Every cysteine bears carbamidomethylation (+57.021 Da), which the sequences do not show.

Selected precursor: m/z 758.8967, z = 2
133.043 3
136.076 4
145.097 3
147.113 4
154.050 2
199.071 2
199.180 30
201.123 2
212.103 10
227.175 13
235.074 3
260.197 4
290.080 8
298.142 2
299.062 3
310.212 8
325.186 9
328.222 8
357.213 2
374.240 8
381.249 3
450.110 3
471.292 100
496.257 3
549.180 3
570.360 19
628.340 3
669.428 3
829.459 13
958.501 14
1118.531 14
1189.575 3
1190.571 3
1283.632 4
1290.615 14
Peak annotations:
133.043	Imm-C(cam)
147.113	y1
199.180	a2
212.103	internal PN
227.175	b2
260.197	y2
290.080	internal CE
310.212	b3-H2O
325.186	internal PNL
328.222	b3
357.213	y3-NH3
374.240	y3
381.249	b4-H2O
450.110	internal CEC
471.292	y4
549.180	internal CECV
570.360	y5
669.428	y6
829.459	y7
958.501	y8
1118.531	y9
1189.575	y10
1190.571	y10 isotope
1290.615	y11
Sequence: LLTACECVVPNLK, firm
Modified residues: only the fixed ones | Monoisotopic mass: 1515.7789 Da | Error: -0.0 ppm | Share of listed intensity explained: 91% | Bonds covered: 11 of 12 | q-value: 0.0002 | Protein match: Titin (Ttn, A2ASS6) | Neutral mass: 1515.779 Da

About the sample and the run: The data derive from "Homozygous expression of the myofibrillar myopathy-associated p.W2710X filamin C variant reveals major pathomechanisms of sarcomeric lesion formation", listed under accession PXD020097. The material is from Mus musculus. The sample: material: soleus muscle fiber sarcoplasm, laser-microdissected; extract: tryptic digest. Peptides were generated by digestion with trypsin. Spectrometer: Q Exactive.